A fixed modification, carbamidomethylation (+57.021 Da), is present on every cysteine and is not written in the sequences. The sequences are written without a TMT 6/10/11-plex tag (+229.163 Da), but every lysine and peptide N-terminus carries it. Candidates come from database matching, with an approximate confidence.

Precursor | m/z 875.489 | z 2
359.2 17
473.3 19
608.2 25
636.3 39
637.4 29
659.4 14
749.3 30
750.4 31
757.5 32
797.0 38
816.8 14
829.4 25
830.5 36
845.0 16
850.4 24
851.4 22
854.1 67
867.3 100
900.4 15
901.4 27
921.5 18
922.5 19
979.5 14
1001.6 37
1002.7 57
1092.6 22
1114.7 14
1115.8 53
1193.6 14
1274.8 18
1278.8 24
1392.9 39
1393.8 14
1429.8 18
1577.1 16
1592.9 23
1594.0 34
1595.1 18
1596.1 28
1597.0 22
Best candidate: ENYLTAGLTVGQVR - 99%
Mods: only the fixed ones | Theoretical neutral mass: 1748.9624 Da | Intensity explained: 34% | Bonds covered: 7 of 13 | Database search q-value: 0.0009 | Source protein: Plakophilin-2 (PKP2, Q99959) | Position in protein: 259-272 | Organism: Homo sapiens
What each peak is:
359.2 17 b1
473.3 19 b2
608.2 25 a3
636.3 39 b3
637.4 29 none
659.4 14 y6
749.3 30 b4
750.4 31 none
757.5 32 none
797.0 38 none
816.8 14 none
829.4 25 y8
830.5 36 none
845.0 16 none
850.4 24 b5
851.4 22 none
854.1 67 none
867.3 100 precursor-NH3²⁺
900.4 15 y9
901.4 27 none
921.5 18 b6
922.5 19 none
979.5 14 none
1001.6 37 y10
1002.7 57 none
1092.6 22 none
1114.7 14 y11
1115.8 53 none
1193.6 14 none
1274.8 18 none
1278.8 24 none
1392.9 39 none
1393.8 14 none
1429.8 18 none
1577.1 16 none
1592.9 23 none
1594.0 34 none
1595.1 18 none
1596.1 28 none
1597.0 22 none

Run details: In terms of species, the sample is from Homo sapiens. Conditions of this sample: material: cells (streptavidin-enriched proximity-labeled proteins); genotype: doxycycline-inducible AT1R-APEX overexpression; extract: biotin-streptavidin enrichment; method: TMT multiplexed labeling, Orbitrap. For digestion, trypsin was used. Tandem mass spectra were obtained by CID. Fragment masses are of low resolution, good to about 0.5 m/z.